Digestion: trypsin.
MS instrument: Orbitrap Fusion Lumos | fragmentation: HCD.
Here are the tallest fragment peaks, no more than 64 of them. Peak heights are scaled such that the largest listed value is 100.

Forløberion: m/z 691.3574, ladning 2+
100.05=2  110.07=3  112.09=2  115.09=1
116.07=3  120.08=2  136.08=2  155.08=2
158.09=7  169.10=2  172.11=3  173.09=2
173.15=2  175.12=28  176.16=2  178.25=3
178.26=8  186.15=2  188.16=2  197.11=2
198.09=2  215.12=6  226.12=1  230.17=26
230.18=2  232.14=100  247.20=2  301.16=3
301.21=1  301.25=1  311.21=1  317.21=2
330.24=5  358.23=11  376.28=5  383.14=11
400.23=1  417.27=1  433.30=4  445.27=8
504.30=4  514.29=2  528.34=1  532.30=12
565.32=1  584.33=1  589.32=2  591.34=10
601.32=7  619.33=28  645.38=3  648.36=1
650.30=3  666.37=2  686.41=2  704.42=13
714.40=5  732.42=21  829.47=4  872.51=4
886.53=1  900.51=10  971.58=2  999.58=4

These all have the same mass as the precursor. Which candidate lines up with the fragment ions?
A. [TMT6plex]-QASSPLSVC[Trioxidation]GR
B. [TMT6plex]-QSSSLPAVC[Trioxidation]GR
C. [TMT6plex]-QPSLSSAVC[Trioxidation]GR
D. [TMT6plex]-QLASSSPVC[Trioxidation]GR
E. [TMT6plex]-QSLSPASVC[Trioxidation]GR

The peptide is [TMT6plex]-QSSSLPAVC[Trioxidation]GR (B).

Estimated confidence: very likely
What each peak is:
112.09  Imm-R-17
158.09  y1-17
169.10  internal PA
175.12  y1
215.12  y2-17
230.17  tag ion
232.14  y2
330.24  a1
358.23  b1
383.14  y3
417.27  a2
445.27  b2
504.30  a3
514.29  b3-18
532.30  b3
591.34  a4
601.32  b4-18
619.33  b4
650.30  y6
704.42  a5
714.40  b5-18
732.42  b5
829.47  b6
872.51  a7
900.51  b7
971.58  a8
999.58  b8